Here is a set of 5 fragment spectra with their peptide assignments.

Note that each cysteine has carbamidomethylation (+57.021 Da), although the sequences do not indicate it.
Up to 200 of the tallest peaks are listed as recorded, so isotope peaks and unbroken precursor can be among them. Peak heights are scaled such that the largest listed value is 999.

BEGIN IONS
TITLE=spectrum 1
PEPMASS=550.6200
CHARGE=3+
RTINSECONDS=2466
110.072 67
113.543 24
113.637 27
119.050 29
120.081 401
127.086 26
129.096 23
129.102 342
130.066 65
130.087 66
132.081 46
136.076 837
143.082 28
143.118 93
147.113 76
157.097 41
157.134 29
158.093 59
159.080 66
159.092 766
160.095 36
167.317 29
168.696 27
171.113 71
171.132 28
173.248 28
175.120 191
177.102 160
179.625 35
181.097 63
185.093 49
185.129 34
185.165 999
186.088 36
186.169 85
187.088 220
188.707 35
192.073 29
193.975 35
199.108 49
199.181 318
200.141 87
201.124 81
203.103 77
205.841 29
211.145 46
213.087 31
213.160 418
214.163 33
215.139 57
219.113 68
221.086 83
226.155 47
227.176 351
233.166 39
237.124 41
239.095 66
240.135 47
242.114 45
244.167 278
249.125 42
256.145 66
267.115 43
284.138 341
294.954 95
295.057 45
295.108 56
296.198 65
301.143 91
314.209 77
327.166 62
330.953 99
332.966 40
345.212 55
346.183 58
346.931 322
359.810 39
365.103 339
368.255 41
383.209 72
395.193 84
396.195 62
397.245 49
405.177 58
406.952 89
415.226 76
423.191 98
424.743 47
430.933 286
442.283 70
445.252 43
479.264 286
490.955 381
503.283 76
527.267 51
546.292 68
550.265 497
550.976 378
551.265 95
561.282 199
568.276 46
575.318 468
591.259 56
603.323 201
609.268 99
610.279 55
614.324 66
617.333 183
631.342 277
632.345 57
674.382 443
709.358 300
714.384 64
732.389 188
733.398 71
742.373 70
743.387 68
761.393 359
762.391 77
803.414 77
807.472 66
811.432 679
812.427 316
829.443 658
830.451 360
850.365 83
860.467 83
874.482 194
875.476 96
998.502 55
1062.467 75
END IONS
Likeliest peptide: VLTTGYWPTQSATPK
Probability correct: 90%
Other possibilities: none
Mods: none
Order not shown by the fragments: V1-L2, T4-W7, S11-A12
Interpreted peaks: y1 +K 147.113 | y2 +P 244.167 | y3 +T 345.212 | y5 +SA 503.283 | y6 +Q 631.342 | y7 +T 732.389 | y8 +P 829.443 | y8++ 415.226 | b2 +VL 213.160 | b3 +T 314.209 | y1-H2O 129.102 | y1-NH3 130.087 | y2-H2O 226.155 | y7-H2O 714.384 | y8-H2O 811.432 | y9-NH3 998.502 | b3-H2O 296.198 | b4-H2O 397.245 | b6-H2O 617.333 | b7-H2O 803.414 | a2 185.165 | int. PTQ 327.166 | int. TTGY 423.191 | imm(Y) 136.076 | imm(W) 159.092 | imm(W) iso1 160.095 | a2 iso1 186.169 | b2 iso1 214.163 | y6 iso1 632.345 | y7 iso1 733.398 | y8 iso1 830.451

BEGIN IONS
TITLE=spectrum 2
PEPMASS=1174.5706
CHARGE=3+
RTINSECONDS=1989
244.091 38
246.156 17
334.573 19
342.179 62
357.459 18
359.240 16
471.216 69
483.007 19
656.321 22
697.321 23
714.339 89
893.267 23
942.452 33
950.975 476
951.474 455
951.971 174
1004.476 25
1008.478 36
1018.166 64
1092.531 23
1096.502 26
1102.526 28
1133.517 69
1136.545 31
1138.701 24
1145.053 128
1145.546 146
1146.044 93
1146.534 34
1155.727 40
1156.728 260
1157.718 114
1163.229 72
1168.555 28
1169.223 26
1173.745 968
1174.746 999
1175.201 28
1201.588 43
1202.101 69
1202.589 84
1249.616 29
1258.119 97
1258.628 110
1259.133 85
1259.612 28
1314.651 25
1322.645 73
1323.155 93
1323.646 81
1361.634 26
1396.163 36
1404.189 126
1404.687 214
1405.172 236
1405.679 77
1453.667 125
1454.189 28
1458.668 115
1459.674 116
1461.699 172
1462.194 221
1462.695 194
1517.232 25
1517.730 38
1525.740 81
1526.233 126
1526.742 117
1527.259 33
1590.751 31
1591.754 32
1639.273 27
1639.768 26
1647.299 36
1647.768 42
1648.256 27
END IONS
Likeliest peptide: NLNEKDYELLCLDGTRKPVEEYANCHLAR as its M+1 isotope
Probability correct: 90%
Other possibilities: none
Mods: only the fixed ones
Order not shown by the fragments: N1-L2, C11-L12, G14-K17, V19-E20, Y22-N24, C25-H26, A28-R29
Interpreted peaks: y2 +AR 246.156 | y3 +L 359.240 | y5 +CH 656.321 | y8 +YAN 1004.476 | y9 +E 1133.517 | y11 +VE 1361.634 | y12 +P 1458.668 | y16++ 950.975 | y17++ +D 1008.478 | y19++ +CL 1145.053 | y20++ +L 1201.588 | y21++ +L 1258.119 | y22++ +E 1322.645 | y23++ +Y 1404.189 | y24++ +D 1461.699 | y25++ +K 1525.740 | y27++ +NE 1647.299 | b3 +NLN 342.179 | b4 +E 471.216 | b6 +KD 714.339 | y16-NH3++ 942.452 | y19-NH3++ 1136.545 | y21-NH3++ 1249.616 | y25-NH3++ 1517.232 | b6-NH3 697.321 | b9-NH3 1102.526 | precursor-NH3+++ 1168.555 | int. NE 244.091 | y16++ iso1 951.474 | y16++ iso2 951.971 | y19++ iso1 1145.546 | y19++ iso2 1146.044 | y21++ iso1 1258.628 | y21++ iso2 1259.133 | y22++ iso1 1323.155 | y22++ iso2 1323.646 | y23++ iso1 1404.687 | y12 iso1 1459.674 | y24++ iso1 1462.194 | y24++ iso2 1462.695 | y25-NH3++ iso1 1517.730 | y25++ iso1 1526.233 | y25++ iso2 1526.742

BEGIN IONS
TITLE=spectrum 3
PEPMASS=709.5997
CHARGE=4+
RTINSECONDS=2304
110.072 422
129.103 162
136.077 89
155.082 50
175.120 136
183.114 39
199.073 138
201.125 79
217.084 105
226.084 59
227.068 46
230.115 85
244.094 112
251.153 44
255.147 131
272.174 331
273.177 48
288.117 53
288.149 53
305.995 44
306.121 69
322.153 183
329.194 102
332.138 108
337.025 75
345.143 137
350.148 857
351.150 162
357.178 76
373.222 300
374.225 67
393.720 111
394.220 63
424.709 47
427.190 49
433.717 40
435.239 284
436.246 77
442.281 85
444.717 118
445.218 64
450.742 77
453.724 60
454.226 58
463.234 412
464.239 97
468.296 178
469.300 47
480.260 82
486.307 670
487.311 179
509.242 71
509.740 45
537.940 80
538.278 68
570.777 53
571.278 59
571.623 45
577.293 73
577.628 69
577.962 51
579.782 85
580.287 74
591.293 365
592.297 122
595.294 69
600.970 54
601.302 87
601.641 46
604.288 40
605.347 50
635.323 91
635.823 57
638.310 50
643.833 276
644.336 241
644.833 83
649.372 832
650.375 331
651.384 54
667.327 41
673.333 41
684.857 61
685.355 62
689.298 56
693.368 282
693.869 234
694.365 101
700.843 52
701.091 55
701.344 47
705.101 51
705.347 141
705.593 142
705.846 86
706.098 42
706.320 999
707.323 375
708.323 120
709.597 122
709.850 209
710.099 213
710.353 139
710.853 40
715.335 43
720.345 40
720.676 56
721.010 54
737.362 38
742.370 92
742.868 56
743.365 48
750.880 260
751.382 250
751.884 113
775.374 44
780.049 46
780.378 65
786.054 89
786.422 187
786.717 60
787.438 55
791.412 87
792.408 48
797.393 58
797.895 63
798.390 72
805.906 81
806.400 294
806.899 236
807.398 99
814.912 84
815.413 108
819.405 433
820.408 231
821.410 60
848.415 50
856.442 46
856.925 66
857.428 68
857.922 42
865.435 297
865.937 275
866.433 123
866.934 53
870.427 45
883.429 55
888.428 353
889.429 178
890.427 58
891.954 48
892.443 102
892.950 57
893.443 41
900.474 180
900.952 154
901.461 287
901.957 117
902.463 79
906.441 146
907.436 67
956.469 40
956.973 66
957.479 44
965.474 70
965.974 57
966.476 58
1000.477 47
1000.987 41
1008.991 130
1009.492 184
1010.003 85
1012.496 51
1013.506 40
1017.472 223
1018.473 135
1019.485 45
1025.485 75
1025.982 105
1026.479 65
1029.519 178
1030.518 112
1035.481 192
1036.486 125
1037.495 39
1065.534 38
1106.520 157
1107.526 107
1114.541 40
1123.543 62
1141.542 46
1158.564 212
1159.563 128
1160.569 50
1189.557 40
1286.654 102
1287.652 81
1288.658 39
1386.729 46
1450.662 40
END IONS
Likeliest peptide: [-17.0265]-QTHLQDLSEATQDVKEENHYLTPR
Probability correct: 99%
Other possibilities: none
Mods: cyclisation to pyroglutamate on the N-terminus
Order not shown by the fragments: Q1-H3
Interpreted peaks: y1 +R 175.120 | y2 +P 272.174 | y3 +T 373.222 | y4 +L 486.307 | y5 +Y 649.372 | y6++ +H 393.720 | y7 +N 900.474 | y7++ 450.742 | y8 +E 1029.519 | y9 +E 1158.564 | y9++ 579.782 | y10 +K 1286.654 | y10++ 643.833 | y11++ +V 693.368 | y12++ +D 750.880 | y13++ +Q 814.912 | y14++ +T 865.435 | y14+++ 577.293 | y15++ +A 900.952 | y15+++ 600.970 | y16++ +E 965.474 | y17++ +S 1008.991 | y18++ +L 1065.534 | b3 +[-17.0265]-QTH 350.148 | b4 +L 463.234 | b5 +Q 591.293 | b6 +D 706.320 | b7 +L 819.405 | b8 +S 906.441 | b8++ 453.724 | b9 +E 1035.481 | b10 +A 1106.520 | b11++ +T 604.288 | b13 +QD 1450.662 | b18++ 1025.485 | y2-NH3 255.147 | y4-H2O 468.296 | y8-NH3 1012.496 | y9-NH3 1141.542 | y9-H2O++ 570.777 | y10-NH3++ 635.323 | y11-NH3++ 684.857 | y12-NH3++ 742.370 | y13-H2O++ 805.906 | y13-NH3++ 806.400 | y14-NH3++ 856.925 | y15-H2O++ 891.954 | y15-NH3++ 892.443 | y16-H2O++ 956.469 | y17-NH3++ 1000.477 | y19-NH3++ 1114.541 | b3-H2O 332.138 | b6-NH3 689.298 | b8-H2O 888.428 | b8-H2O++ 444.717 | b9-H2O 1017.472 | b9-H2O++ 509.242 | b11-H2O 1189.557 | a3 322.153 | a4 435.239 | a7 791.412 | precursor-H2O++++ 705.101 | precursor-NH3++++ 705.347 | precursor++++ 709.597 | int. LS-H2O 183.114 | int. SE-H2O 199.073 | int. LS 201.125 | int. SE 217.084 | int. TQ 230.115 | int. QD 244.094 | int. HL 251.153 | int. TQD 345.143 | int. LQD 357.178 | int. THLQ 480.260 | imm(H) 110.072 | imm(Y) 136.077 | y2 iso1 273.177 | b3 iso1 351.150 | y3 iso1 374.225 | y6++ iso1 394.220 | a4 iso1 436.246 | b8-H2O++ iso1 445.218 | b8++ iso1 454.226 | b4 iso1 464.239 | y4-H2O iso1 469.300 | y4 iso1 487.311 | b9-H2O++ iso1 509.740 | y9-H2O++ iso1 571.278 | y14+++ iso1 577.628 | y14+++ iso2 577.962 | y9++ iso1 580.287 | b5 iso1 592.297 | y15+++ iso1 601.302 | y15+++ iso2 601.641 | y10-NH3++ iso1 635.823 | y10++ iso1 644.336 | y10++ iso2 644.833 | y5 iso1 650.375 | y5 iso2 651.384 | y11-NH3++ iso1 685.355 | y11++ iso1 693.869 | y11++ iso2 694.365 | precursor-NH3++++ iso1 705.593 | precursor-NH3++++ iso2 705.846 | precursor-NH3++++ iso3 706.098 | b6 iso1 707.323 | b6 iso2 708.323 | precursor++++ iso1 709.850 | precursor++++ iso2 710.099 | precursor++++ iso3 710.353 | y12-NH3++ iso1 742.868 | y12-NH3++ iso2 743.365 | y12++ iso1 751.382 | y12++ iso2 751.884 | y13-NH3++ iso1 806.899 | y13-NH3++ iso2 807.398 | y13++ iso1 815.413 | b7 iso1 820.408 | b7 iso2 821.410 | y14-NH3++ iso1 857.428 | y14++ iso1 865.937 | y14++ iso2 866.433 | y14++ iso3 866.934 | b8-H2O iso1 889.429 | b8-H2O iso2 890.427 | y15-NH3++ iso1 892.950 | y15++ iso1 901.461 | y15++ iso2 901.957 | y15++ iso3 902.463 | y16-H2O++ iso1 956.973 | y16-H2O++ iso2 957.479 | y16++ iso1 965.974 | y16++ iso2 966.476 | y17-NH3++ iso1 1000.987 | y17++ iso1 1009.492 | y8-NH3 iso1 1013.506 | b9-H2O iso1 1018.473 | b9-H2O iso2 1019.485 | b18++ iso1 1025.982 | b18++ iso2 1026.479 | y8 iso1 1030.518 | b9 iso1 1036.486 | b9 iso2 1037.495 | b10 iso1 1107.526 | y9 iso1 1159.563 | y9 iso2 1160.569 | y10 iso1 1287.652 | y10 iso2 1288.658

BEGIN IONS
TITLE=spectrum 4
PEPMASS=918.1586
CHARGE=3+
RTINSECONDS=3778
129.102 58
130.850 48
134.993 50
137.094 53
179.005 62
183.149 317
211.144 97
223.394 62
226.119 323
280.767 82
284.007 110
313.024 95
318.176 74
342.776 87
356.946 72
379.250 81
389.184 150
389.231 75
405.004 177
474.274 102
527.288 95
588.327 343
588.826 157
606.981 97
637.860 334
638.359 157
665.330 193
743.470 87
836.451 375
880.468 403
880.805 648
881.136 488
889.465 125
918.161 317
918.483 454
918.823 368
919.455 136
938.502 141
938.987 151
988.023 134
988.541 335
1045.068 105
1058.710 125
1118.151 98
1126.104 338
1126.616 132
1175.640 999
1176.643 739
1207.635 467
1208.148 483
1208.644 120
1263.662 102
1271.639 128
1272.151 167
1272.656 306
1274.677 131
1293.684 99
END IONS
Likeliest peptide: LPQYYIVVEMLEVPNKPTQLSYK
Probability correct: 90%
Other possibilities: none
Mods: none
Order not shown by the fragments: V8-E12, P14-K16, P17-K23
Interpreted peaks: y7 836.451 | y10 +PNK 1175.640 | y10++ 588.327 | y11++ +V 637.860 | y16++ 938.502 | y17++ +V 988.023 | y19++ +YI 1126.104 | y20++ +Y 1207.635 | y22+++ +PQ 880.468 | b2 +LP 211.144 | b5 +QYY 665.330 | y1-H2O 129.102 | a2 183.149 | precursor+++ 918.161 | int. PQ 226.119 | int. PQY 389.184 | y10++ iso1 588.826 | y11++ iso1 638.359 | y22+++ iso1 880.805 | y22+++ iso2 881.136 | y19++ iso1 1126.616 | y10 iso1 1176.643

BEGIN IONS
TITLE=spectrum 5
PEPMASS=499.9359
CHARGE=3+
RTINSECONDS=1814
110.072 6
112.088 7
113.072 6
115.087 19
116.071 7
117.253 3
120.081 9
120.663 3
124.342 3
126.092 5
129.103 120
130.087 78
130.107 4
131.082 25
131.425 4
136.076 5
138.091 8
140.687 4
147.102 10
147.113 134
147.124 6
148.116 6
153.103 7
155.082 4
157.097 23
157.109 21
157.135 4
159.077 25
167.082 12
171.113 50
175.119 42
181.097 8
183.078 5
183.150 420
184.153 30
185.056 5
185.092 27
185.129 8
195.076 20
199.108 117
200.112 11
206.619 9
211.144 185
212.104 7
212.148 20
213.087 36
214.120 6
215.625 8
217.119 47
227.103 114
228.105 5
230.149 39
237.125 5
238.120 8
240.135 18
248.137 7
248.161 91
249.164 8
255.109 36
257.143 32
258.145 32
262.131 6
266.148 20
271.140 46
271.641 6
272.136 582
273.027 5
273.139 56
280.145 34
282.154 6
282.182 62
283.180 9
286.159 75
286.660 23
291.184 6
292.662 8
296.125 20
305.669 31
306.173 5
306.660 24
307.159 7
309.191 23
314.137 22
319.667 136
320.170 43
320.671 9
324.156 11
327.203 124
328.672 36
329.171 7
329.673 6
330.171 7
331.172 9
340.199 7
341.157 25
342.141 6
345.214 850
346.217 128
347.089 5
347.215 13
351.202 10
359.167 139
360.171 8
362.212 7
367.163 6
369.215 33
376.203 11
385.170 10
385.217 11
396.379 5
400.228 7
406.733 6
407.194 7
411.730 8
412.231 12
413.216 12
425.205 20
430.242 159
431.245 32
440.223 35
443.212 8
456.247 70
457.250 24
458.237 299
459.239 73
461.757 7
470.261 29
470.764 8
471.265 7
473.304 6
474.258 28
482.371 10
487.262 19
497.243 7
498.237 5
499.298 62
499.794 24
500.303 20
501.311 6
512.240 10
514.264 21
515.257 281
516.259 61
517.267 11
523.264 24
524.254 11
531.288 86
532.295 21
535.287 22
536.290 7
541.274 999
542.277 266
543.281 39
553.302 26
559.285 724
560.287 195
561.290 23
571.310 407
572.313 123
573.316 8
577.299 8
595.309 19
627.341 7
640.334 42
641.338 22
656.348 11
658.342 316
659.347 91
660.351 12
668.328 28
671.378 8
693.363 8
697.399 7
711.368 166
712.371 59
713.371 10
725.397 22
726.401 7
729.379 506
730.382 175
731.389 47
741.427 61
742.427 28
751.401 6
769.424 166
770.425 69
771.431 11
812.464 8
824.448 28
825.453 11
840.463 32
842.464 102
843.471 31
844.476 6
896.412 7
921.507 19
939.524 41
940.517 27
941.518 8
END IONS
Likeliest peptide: RN[+0.9840]SVTPLASPEPTK
Probability correct: 99%
Other possibilities: none
Mods: deamidation on N2
Order not shown by the fragments: R1-N2
Interpreted peaks: y1 +K 147.113 | y2 +T 248.161 | y3 +P 345.214 | y4 +E 474.258 | y5 +P 571.310 | y5++ 286.159 | y6 +S 658.342 | y7 +A 729.379 | y8 +L 842.464 | y9 +P 939.524 | y9++ 470.261 | b2 +RN[+0.9840] 272.136 | b3 +S 359.167 | b4 +V 458.237 | b5 +T 559.285 | b5++ 280.145 | b6++ +P 328.672 | b7 +L 769.424 | b7++ 385.217 | b8 +A 840.463 | b11++ +SPE 577.299 | y1-H2O 129.103 | y1-NH3 130.087 | y2-H2O 230.149 | y2-NH3++ 116.071 | y3-H2O 327.203 | y4-H2O 456.247 | y5-H2O 553.302 | y6-H2O 640.334 | y7-H2O 711.368 | y8-H2O 824.448 | y8-NH3++ 413.216 | y9-H2O 921.507 | b2-NH3 255.109 | b3-H2O 341.157 | b3-NH3 342.141 | b4-H2O 440.223 | b5-H2O 541.274 | b5-H2O++ 271.140 | b6-H2O++ 319.667 | b8-H2O++ 411.730 | a3 331.172 | a4 430.242 | a5 531.288 | a7 741.427 | a8 812.464 | int. AS-CO 131.082 | int. SP-CO 157.097 | int. LA-CO 157.135 | int. AS 159.077 | int. SP-H2O 167.082 | int. TP-CO 171.113 | int. TP-H2O 181.097 | int. PL-CO 183.150 | int. SP 185.092 | int. LA 185.129 | int. TP 199.108 | int. PL 211.144 | int. PE 227.103 | int. PLA 282.182 | int. SPE-H2O 296.125 | int. SPE 314.137 | int. PEP 324.156 | int. PLAS 369.215 | int. ASPE 385.170 | int. PEPT 425.205 | int. PLASPE 595.309 | imm(R-NH3) 112.088 | y1-H2O iso1 130.107 | y1 iso1 148.116 | int. PL-CO iso1 184.153 | int. TP iso1 200.112 | int. PL iso1 212.148 | int. PE iso1 228.105 | y2 iso1 249.164 | b5-H2O++ iso1 271.641 | b2 iso1 273.139 | y5++ iso1 286.660 | b6-H2O++ iso1 320.170 | b6-H2O++ iso2 320.671 | b6++ iso1 329.171 | b6++ iso2 329.673 | y3 iso1 346.217 | b3 iso1 360.171 | a4 iso1 431.245 | y4-H2O iso1 457.250 | b4 iso1 459.239 | y9++ iso1 470.764 | y9++ iso2 471.265 | a5 iso1 532.295 | b5-H2O iso1 542.277 | b5-H2O iso2 543.281 | b5 iso1 560.287 | b5 iso2 561.290 | y5 iso1 572.313 | y5 iso2 573.316 | y6-H2O iso1 641.338 | y6 iso1 659.347 | y6 iso2 660.351 | y7-H2O iso1 712.371 | y7-H2O iso2 713.371 | y7 iso1 730.382 | y7 iso2 731.389 | a7 iso1 742.427 | b7 iso1 770.425 | b7 iso2 771.431 | y8-H2O iso1 825.453 | y8 iso1 843.471 | y8 iso2 844.476

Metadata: The sample derives from Homo sapiens. Enzyme: trypsin. MS/MS fragmentation: HCD.